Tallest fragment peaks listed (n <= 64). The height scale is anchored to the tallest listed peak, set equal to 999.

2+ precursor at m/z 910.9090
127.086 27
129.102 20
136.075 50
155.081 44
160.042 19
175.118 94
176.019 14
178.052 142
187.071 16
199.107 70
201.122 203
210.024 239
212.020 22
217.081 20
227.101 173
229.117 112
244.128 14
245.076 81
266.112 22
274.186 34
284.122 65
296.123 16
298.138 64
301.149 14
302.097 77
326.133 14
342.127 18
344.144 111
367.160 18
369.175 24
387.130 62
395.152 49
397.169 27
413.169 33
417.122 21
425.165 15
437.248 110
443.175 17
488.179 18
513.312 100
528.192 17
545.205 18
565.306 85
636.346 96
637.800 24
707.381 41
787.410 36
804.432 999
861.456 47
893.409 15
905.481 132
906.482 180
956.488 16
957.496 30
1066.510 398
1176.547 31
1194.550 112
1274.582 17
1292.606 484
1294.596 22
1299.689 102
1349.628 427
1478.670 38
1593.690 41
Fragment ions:
175.12  y1
274.19  y2
437.25  y3
565.31  y4
636.35  y5
707.38  y6
804.43  y7
905.48  y8
1194.55  y10
229.12  b2
344.14  b3
787.41  y7-NH3
1176.55  y10-H2O
1274.58  y11-NH3
326.13  b3-H2O
201.12  a2
127.09  int. GP-CO
155.08  int. GP
187.07  int. EG
199.11  int. TP
217.08  int. DE-CO
227.10  int. PE
245.08  int. DE
266.11  int. EGP-H2O
284.12  int. EGP
302.10  int. DEG
387.13  int. PEC[Carbamidomethyl]
488.18  int. PEC[Carbamidomethyl]T
136.08  Y immonium
Candidate: DLDEGPEC[Carbamidomethyl]TPAAQYVR (confidence 99%)
PTMs: carbamidomethylation on C8; Precursor mass error: -0.7 ppm; Bond coverage: 11 of 15; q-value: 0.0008; Species: Homo sapiens; Neutral mass: 1819.803 Da; Residues the ladder does not order: D1-L2, E4-P6, E7-C8

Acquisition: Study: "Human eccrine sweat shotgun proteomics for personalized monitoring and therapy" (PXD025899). The specimen is from Homo sapiens. Sample details: material: eccrine sweat; clinical group: healthy. The proteins underwent trypsin digestion. The spectra were recorded on Q Exactive Plus. Note that fragments of known charge are reported as if singly charged.